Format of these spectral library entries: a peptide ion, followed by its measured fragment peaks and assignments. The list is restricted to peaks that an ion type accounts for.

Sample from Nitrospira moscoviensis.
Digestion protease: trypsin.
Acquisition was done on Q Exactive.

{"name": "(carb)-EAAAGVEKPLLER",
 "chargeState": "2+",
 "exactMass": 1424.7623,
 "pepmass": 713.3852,
 "msms": {"244.09": [100, "b2"], "315.13": [70, "b3"], "627.37": [53, "y5"], "173.06": [42, "b1"], "884.51": [27, "y7"], "175.12": [26, "y1"], "755.47": [20, "y6"], "102.06": [17, "imm. E"]}}
Match probability: 90%